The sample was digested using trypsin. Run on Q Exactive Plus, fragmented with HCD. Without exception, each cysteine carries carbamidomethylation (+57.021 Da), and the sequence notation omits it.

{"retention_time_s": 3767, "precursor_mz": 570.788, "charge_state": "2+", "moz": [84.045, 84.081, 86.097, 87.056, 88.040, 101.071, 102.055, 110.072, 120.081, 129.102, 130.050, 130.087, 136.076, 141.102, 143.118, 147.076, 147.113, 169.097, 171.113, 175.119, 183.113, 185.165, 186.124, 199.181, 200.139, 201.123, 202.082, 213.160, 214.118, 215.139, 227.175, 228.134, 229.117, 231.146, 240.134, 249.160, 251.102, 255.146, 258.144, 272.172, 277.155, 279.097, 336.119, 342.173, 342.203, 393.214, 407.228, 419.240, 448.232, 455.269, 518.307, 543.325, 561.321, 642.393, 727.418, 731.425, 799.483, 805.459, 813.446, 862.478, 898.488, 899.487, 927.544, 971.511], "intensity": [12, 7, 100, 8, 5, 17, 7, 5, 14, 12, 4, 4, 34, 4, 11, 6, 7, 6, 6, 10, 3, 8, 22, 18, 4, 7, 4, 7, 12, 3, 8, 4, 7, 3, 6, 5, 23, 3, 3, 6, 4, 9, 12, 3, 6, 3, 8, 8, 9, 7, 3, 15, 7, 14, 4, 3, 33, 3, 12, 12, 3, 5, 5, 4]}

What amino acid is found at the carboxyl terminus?
Arginine [R].

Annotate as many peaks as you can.
86.097 → imm L/I
88.040 → a1
136.076 → imm Y
175.119 → y1
240.134 → int VSA-18
251.102 → a2
255.146 → y2-17
258.144 → int VSA
272.172 → y2
279.097 → b2
336.119 → b3
543.325 → y5
642.393 → y6
805.459 → y7
862.478 → y8

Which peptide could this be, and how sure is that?
DYGYVSAIPR
Certainty: 99%
Alternatives: none